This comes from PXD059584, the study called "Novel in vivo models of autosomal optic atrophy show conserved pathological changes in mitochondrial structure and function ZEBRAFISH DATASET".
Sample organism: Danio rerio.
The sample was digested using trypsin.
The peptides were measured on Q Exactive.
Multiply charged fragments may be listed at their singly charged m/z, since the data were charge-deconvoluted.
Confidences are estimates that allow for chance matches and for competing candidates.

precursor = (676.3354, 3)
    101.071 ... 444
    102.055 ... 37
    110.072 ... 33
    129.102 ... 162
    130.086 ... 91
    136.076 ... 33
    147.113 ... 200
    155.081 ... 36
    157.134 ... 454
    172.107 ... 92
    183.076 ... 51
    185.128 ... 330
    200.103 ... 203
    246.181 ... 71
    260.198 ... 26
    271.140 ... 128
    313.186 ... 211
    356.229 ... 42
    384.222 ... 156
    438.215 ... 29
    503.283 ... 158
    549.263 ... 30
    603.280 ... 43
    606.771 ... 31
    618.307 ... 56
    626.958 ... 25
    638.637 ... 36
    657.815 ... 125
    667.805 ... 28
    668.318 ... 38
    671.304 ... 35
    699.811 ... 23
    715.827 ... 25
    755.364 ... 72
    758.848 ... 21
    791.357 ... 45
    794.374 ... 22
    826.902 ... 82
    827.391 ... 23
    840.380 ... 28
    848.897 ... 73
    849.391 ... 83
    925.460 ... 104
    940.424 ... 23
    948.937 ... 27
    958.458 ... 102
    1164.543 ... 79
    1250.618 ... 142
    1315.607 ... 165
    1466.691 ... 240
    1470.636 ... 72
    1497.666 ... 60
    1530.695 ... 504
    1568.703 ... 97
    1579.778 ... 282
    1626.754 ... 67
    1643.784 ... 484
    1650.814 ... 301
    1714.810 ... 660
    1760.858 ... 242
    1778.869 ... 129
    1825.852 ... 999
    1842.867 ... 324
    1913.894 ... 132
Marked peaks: 147.113 -> y(1), 246.181 -> y(2), 503.283 -> y(4), 618.307 -> y(5), 755.364 -> y(6), 657.815 -> y(10)++, 1530.695 -> y(12), 1643.784 -> y(13), 1714.810 -> y(14), 1842.867 -> y(15), 1913.894 -> y(16), 638.637 -> y(16)+++, 185.128 -> b(2), 313.186 -> b(3), 384.222 -> b(4), 827.391 -> b(14)++, 129.102 -> y(1)-H2O, 130.086 -> y(1)-NH3, 356.229 -> y(3)-H2O, 1250.618 -> y(10)-CH4SO, 1466.691 -> y(12)-CH4SO, 1579.778 -> y(13)-CH4SO, 1626.754 -> y(13)-NH3, 1650.814 -> y(14)-CH4SO, 848.897 -> y(14)-H2O++, 849.391 -> y(14)-NH3++, 1778.869 -> y(15)-CH4SO, 1825.852 -> y(15)-NH3, 948.937 -> y(16)-NH3++, 157.134 -> a(2), 172.107 -> internal AQ-CO, 200.103 -> internal AQ, 271.140 -> internal AQA, 101.071 -> Imm-Q, 102.055 -> Imm-E, 110.072 -> Imm-H
Candidate: LAQALTDM(ox)RQQHDEQVK
Probability: 99%
Other possibilities: nothing close
PTMs: oxidation on M8; Error: -2.9 ppm; Intensity explained: 83%; Backbone bonds with an ion: 12 of 16; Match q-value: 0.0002; Taxon: Danio rerio